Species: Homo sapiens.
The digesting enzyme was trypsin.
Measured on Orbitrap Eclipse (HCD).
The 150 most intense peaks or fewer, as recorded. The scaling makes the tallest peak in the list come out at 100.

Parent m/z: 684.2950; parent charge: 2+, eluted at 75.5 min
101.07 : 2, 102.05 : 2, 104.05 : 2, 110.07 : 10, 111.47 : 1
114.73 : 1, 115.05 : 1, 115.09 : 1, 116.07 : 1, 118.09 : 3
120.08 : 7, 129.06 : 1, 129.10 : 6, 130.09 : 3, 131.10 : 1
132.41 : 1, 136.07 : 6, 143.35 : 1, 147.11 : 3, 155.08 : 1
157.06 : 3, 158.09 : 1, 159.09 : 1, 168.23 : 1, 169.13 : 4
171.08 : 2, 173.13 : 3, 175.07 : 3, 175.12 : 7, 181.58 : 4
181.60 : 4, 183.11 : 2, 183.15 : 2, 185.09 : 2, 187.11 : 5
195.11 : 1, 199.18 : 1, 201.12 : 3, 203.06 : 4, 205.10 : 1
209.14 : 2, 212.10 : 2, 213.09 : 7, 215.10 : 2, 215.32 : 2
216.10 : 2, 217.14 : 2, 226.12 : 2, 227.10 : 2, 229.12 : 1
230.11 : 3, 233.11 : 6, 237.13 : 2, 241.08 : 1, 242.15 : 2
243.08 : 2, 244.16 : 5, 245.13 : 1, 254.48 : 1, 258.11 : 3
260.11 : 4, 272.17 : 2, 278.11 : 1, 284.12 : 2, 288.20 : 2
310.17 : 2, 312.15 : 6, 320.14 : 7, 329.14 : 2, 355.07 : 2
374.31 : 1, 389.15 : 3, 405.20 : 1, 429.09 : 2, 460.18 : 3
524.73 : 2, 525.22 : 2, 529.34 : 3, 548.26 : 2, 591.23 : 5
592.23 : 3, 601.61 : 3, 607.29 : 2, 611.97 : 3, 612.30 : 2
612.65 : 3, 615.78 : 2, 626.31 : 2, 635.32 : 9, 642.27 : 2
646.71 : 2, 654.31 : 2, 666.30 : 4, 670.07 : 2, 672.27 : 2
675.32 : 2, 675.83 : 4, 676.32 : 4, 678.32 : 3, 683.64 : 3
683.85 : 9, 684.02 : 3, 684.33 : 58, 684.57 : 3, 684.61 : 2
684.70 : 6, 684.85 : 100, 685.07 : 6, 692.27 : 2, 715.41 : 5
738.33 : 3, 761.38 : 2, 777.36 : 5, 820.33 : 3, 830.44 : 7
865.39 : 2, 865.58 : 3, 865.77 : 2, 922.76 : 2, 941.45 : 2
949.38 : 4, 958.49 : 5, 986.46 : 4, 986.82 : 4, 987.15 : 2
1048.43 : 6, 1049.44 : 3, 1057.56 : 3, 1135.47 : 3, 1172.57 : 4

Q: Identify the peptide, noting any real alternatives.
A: MQEAMTQEVSDV (99%)

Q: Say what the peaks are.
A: [(118.09, "y1"), (233.11, "y2"), (320.14, "y3"), (548.26, "y5"), (676.32, "y6"), (777.36, "y7"), (260.11, "b2"), (389.15, "b3"), (460.18, "b4"), (591.23, "b5"), (692.27, "b6"), (820.33, "b7"), (949.38, "b8"), (1048.43, "b9"), (1135.47, "b10"), (215.10, "y2-H2O"), (243.08, "b2-NH3"), (329.14, "int. QEA"), (101.07, "imm(Q)"), (102.05, "imm(E)"), (104.05, "imm(M)"), (592.23, "b5 iso1"), (1049.44, "b9 iso1")]

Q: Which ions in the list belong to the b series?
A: b2, b3, b4, b5, b6, b7, b8, b9 and b10.

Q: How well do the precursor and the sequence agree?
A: The calculated value is m/z 684.2945, and the resulting error is +0.7 ppm.

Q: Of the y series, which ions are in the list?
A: y1, y2, y3, y5, y6 and y7.